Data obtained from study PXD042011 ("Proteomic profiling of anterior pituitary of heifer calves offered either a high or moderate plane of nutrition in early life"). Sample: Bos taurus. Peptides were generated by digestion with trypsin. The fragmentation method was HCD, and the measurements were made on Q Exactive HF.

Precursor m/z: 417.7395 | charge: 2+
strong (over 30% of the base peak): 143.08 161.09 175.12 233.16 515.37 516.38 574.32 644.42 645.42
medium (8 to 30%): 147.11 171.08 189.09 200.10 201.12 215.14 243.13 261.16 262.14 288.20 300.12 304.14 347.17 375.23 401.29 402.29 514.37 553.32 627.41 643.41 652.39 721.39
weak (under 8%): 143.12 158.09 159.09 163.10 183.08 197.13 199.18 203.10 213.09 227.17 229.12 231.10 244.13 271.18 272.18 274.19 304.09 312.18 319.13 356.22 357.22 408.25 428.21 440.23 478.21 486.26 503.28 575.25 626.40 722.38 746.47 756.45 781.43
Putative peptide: LFAQLDK
Certainty: confident
Close rivals: none in contention
Mods: none
Elemental formula: C39H63N9O11
Explained intensity: 23%
Bonds covered: 6 of 6
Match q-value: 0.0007
Source protein: Lambda-crystallin homolog (CRYL1, Q8SPX7)
Position in protein: 108-114
What each peak is: 147.11 (y1) | 233.16 (a2) | 244.13 (y2-H2O) | 261.16 (b2) | 262.14 (y2) | 347.17 (FAQ internal) | 357.22 (y3-H2O) | 375.23 (y3) | 428.21 (AQLD internal) | 486.26 (y4-NH3) | 503.28 (y4) | 574.32 (y5) | 721.39 (y6)
Probably co-isolated: LEDLEVIQHR, charge 3, m/z 417.89; its peaks: 175.12 (y1) | 243.13 (b2) | 312.18 (y2) | 440.23 (y3) | 553.32 (y4) | 652.39 (y5) | 781.43 (y6)